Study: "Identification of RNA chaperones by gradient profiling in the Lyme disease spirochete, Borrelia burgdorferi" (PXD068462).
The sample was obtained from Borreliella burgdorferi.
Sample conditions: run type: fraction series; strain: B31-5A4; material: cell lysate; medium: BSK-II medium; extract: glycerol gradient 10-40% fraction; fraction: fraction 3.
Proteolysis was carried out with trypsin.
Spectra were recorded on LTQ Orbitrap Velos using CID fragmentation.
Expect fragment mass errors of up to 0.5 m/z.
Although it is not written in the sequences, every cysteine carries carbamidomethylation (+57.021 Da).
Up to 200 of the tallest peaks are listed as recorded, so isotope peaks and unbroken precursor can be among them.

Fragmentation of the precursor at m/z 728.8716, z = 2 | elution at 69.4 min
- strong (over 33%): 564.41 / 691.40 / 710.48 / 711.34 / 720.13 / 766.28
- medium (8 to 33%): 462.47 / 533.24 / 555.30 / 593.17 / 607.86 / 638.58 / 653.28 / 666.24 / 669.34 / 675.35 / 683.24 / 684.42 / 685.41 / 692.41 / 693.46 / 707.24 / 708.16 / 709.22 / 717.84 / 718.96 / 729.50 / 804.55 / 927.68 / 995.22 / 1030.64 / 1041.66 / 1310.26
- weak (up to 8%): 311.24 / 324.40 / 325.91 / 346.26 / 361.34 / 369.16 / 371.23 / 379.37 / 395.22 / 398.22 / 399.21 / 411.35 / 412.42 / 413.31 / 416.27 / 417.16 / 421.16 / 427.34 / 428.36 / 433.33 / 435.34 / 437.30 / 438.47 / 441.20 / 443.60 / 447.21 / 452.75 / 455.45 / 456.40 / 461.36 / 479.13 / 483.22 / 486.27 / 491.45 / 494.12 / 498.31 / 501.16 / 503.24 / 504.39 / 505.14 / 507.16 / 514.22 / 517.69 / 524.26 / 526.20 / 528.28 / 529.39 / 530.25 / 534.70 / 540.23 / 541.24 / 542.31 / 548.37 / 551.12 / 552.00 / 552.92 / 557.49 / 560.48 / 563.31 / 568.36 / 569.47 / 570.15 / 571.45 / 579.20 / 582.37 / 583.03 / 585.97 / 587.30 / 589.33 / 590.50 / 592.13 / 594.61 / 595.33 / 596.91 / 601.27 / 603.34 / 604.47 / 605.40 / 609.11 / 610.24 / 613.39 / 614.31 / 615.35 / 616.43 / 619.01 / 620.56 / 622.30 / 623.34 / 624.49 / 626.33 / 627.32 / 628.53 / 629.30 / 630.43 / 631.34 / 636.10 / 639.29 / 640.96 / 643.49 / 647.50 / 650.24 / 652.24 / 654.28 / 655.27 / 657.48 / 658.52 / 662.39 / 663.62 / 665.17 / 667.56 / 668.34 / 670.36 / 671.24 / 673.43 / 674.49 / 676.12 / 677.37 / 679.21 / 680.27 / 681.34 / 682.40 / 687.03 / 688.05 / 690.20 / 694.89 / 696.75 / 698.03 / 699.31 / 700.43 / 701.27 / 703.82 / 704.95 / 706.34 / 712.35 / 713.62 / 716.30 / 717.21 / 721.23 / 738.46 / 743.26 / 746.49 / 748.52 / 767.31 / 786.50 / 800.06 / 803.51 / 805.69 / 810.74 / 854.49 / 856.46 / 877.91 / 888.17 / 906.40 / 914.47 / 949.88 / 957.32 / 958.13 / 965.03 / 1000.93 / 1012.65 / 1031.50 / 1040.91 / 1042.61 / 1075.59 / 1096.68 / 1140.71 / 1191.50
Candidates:
#1 (pyro)-QMSPPEISAATLTK [0.99]
Mods: cyclisation to pyroglutamate on the N-terminus
Chemical formula: C63H105N15O22S
Monoisotopic mass: 1455.7279 Da
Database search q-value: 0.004
Protein match: Chaperone protein DnaK (dnaK, P0C922)
Residues: 109-122
Species: Borreliella burgdorferi
Neutral mass: 1455.729 Da
Stretches of unproven order: Q1-M2, S8-A9, L12-K14
Ion assignments: 361.34: y3 | 462.47: y4 | 524.26: b5 | 533.24: y5 | 564.41: y11^2 | 607.86: y12^2 | 653.28: b6 | 654.28: b6 13C | 691.40: y7 | 692.41: y7 13C | 720.13: precursor-H2O^2 | 766.28: b7 | 767.31: b7 13C | 804.55: y8 | 805.69: y8 13C | 995.22: b10 | 1030.64: y10 | 1031.50: y10 13C